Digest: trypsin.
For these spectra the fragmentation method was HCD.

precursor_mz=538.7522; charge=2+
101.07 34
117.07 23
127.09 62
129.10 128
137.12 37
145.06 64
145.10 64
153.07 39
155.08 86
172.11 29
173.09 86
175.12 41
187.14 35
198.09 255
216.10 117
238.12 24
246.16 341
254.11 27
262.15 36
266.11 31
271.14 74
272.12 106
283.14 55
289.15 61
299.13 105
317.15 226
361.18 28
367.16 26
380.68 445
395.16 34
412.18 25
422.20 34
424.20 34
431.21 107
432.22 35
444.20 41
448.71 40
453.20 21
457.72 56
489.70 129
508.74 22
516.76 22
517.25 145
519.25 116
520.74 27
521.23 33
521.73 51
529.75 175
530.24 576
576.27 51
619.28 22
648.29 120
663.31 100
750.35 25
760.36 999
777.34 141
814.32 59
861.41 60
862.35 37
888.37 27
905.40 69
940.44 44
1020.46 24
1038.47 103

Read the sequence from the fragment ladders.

Precursor neutral mass is 1075.490 Da (m/z 538.7522, charge state 2+).

y ladder as read from the C-terminus, with water plus a proton (19.018) as the base:
y1 175.12: +156.10 = R
y2 262.15: +87.03 = S
y4 519.25: +257.10 = maybe A + W, or C(+57.02) + P, or E + Q; order not shown
y5 576.27: +57.02 = G
y6 663.31: +87.04 = S
y7 760.36: +97.05 = P
y8 861.41: +101.05 = T
Going from the last y ion to the whole peptide (MH+): 215.09 = maybe N + T, or Q + S; order not shown

b series | from N-terminus | start H+ (1.007):
b2 145.06: +144.05 = maybe G + S; order not shown
b3 216.10: +71.04 = A
b4 317.15: +101.05 = T

What the steps support is [144.05 Da]ATPSG[257.10 Da]SR; they leave the rest open.

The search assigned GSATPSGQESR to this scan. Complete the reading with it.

Gap 144.05 -> GS (144.053)
Gap 257.10 -> QE (257.101)
Calculated mass 1075.489 Da; observed 1075.490 Da.

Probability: 99%
Fragment annotation: 760.36 y7 | 530.24 precursor-NH3^2 | 380.68 y7^2 | 198.09 b3-H2O | 317.15 b4 | 529.75 precursor-H2O^2 | 216.10 b3 | 519.25 y4 | 431.21 y8^2 | 299.13 b4-H2O | 663.31 y6 | 155.08 int AT-H2O | 173.09 int AT | 145.10 int AT-CO | 145.06 b2 | 289.15 a4 | 861.41 y8 | 457.72 y9-H2O^2 | 576.27 y5 | 175.12 y1 | 262.15 y2 | 101.07 immonium Q | 422.20 y8-H2O^2 | 117.07 a2